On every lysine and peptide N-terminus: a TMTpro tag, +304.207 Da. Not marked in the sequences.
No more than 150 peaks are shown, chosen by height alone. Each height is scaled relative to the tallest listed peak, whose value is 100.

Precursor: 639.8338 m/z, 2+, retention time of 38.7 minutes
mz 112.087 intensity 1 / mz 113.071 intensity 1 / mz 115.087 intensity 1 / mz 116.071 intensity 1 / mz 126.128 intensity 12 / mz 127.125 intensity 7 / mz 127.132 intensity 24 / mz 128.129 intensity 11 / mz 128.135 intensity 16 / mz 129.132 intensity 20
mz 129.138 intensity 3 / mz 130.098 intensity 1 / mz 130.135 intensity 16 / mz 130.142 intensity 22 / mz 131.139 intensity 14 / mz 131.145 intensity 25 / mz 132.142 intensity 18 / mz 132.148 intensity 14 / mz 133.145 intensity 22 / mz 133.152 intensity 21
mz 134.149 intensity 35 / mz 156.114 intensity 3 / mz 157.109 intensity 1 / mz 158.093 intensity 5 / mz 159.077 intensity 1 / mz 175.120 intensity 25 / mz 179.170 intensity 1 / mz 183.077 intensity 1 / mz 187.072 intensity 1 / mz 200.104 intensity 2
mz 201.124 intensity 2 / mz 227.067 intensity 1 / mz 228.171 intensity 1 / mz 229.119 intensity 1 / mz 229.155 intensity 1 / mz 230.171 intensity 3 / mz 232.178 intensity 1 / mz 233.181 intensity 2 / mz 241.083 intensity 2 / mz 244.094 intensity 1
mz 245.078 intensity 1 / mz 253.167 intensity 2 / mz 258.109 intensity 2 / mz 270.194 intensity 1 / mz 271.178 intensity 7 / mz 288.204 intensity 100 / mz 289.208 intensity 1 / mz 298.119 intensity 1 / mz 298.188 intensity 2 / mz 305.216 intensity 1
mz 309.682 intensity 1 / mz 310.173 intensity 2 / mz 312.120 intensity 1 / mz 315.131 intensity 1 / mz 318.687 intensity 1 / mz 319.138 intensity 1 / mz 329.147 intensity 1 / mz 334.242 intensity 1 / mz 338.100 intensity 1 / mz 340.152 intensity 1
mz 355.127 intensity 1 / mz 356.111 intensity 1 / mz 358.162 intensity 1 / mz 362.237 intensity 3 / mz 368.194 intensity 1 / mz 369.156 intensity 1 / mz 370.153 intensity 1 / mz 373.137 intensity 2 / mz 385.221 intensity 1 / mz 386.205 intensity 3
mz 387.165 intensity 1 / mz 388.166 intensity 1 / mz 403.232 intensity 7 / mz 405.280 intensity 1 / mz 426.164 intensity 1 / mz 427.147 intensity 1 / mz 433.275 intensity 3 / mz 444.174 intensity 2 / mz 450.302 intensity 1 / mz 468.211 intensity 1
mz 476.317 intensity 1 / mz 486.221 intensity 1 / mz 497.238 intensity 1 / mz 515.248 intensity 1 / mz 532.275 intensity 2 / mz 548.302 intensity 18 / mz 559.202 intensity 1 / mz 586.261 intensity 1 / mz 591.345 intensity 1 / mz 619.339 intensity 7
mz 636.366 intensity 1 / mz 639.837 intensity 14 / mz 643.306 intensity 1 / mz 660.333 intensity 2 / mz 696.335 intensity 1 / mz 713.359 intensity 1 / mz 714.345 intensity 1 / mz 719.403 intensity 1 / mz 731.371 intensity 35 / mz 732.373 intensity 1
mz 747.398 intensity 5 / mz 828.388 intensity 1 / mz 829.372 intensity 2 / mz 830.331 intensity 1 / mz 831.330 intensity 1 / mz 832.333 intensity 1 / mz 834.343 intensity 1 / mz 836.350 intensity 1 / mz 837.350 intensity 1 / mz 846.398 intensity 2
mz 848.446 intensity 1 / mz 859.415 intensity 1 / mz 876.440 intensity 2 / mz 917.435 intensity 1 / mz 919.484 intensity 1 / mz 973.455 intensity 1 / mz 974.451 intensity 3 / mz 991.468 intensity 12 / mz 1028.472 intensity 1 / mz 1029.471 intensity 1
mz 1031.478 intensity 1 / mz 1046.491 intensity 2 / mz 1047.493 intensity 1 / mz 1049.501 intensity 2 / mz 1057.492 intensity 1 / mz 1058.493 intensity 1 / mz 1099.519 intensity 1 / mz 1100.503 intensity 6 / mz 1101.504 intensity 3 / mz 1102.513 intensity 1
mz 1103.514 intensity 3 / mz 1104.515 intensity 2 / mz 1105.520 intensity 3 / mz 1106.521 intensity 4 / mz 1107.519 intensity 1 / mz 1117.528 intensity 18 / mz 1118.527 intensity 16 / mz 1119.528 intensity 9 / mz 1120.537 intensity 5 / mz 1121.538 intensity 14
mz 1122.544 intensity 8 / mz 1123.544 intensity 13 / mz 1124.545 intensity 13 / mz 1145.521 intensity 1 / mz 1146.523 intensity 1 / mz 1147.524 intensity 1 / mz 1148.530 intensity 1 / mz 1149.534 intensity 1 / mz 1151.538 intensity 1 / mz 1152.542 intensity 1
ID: GADAQEDLR - 99%
Mods: only the fixed ones
Chemical formula: C46[13C]7H88N14[15N]2O20
Theoretical neutral mass: 1277.6536 Da
Error: -0.5 ppm
Bonds covered: 8 of 8
Protein match: Protein kinase C and casein kinase substrate in neurons protein 1 (Pacsin1, Q61644)
Ion assignments:
immonium R-NH3 112.09
tag reporter 126.13
tag reporter 127.13
tag reporter 127.13
tag reporter 128.13
tag reporter 128.14
tag reporter 129.13
tag reporter 129.14
tag reporter 130.14
tag reporter 130.14
tag reporter 131.14
tag reporter 131.15
tag reporter 132.14
tag reporter 132.15
tag reporter 133.15
tag reporter 133.15
tag reporter 134.15
y1-H2O 157.11
y1-NH3 158.09
internal-AD-CO 159.08
y1 175.12
internal-AD 187.07
internal-AQ 200.10
internal-DL-CO 201.12
internal-ED-H2O 227.07
internal-DL 229.12
internal-ED 245.08
internal-QE 258.11
y2-H2O 270.19
y2-NH3 271.18
y2 288.20
y2 isotope 289.21
cleaved tag 305.22
internal-DAQ 315.13
internal-AQE 329.15
a1 334.24
internal-EDL-H2O 340.15
internal-QED-H2O 355.13
internal-EDL 358.16
b1 362.24
internal-QED 373.14
y3-H2O 385.22
y3-NH3 386.21
y3 403.23
a2 405.28
b2 433.28
internal-DAQE 444.17
internal-QEDL 486.22
y4-NH3 515.25
y4 532.28
b3 548.30
a4 591.35
b4 619.34
prec 2+ 639.84
y5-NH3 643.31
y5 660.33
y6-H2O 713.36
y6-NH3 714.35
a5 719.40
y6 731.37
y6 isotope 732.37
b5 747.40
y7-H2O 828.39
y7-NH3 829.37
y7 846.40
a6 848.45
b6-NH3 859.42
b6 876.44
y8 917.44
b7-H2O 973.46
b7 991.47

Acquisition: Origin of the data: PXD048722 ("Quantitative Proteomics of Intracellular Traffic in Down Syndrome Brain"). The sample comes from Mus musculus. Sample conditions: strain: Ts65Dn x B6C3F1 offspring; material: cerebral cortex synaptic fraction; extract: Triton-insoluble synaptic fraction. Protease: trypsin. The experiment used Orbitrap Fusion as its mass spectrometer.